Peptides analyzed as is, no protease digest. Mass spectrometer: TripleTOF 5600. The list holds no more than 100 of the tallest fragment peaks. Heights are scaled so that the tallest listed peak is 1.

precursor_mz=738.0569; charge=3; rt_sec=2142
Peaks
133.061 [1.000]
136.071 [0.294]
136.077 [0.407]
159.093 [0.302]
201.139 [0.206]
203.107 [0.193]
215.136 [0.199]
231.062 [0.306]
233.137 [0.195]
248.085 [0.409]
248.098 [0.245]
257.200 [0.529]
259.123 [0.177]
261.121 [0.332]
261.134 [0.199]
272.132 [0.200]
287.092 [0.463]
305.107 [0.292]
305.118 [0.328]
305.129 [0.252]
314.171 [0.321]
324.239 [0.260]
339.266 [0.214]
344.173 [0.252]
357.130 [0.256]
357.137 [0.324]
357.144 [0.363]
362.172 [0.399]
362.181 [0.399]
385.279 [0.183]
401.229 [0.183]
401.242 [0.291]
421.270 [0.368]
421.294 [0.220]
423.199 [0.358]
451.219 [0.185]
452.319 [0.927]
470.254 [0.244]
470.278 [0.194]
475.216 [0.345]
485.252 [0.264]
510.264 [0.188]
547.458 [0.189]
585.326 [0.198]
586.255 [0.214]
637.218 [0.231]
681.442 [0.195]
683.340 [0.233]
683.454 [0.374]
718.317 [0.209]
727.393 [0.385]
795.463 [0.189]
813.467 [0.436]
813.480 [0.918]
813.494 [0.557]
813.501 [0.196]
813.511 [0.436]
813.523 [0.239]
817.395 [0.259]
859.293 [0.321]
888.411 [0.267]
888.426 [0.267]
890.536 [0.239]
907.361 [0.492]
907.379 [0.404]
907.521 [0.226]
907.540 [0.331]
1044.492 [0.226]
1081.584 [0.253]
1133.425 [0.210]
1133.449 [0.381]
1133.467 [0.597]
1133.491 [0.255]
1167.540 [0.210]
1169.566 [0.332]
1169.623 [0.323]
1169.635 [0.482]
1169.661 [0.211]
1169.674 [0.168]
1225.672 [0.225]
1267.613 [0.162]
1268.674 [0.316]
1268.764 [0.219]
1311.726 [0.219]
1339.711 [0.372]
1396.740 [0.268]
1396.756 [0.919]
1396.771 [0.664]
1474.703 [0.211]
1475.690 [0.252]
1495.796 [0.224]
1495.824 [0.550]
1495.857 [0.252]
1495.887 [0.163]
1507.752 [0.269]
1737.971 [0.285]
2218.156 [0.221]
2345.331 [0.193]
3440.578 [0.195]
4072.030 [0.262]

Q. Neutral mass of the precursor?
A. Neutral mass = 3 × (m/z − 1.00728) = 2211.149 Da.

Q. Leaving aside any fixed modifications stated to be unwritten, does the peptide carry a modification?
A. The answer is no.

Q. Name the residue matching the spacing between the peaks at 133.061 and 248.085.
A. The residue mass of aspartate (D) is 115.027, which matches the gap of 115.024.

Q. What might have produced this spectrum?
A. KPLLPYTPGSDVAGVIEAVGDN [0.99]

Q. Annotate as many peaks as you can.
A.
m/z 133.061: y1
m/z 136.077: Imm-Y
m/z 231.062: y2-NH3
m/z 248.085: y2
m/z 287.092: y3-H2O
m/z 305.107: y3
m/z 314.171: int IEA
m/z 357.137: int PGSD
m/z 362.172: int PYT
m/z 452.319: b4
m/z 475.216: y5
m/z 585.326: b11²⁺
m/z 586.255: y6-H2O
m/z 795.463: b7-H2O
m/z 813.480: b7
m/z 1169.623: b11
m/z 1268.674: b12
m/z 1311.726: a13
m/z 1339.711: b13
m/z 1396.740: b14
m/z 1495.824: b15
m/z 1737.971: b17

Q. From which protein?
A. Quinone oxidoreductase (CRYZ, Q08257), residues 62 to 83.

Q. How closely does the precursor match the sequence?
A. Against the calculated m/z of 738.0547, the error is +3.0 ppm.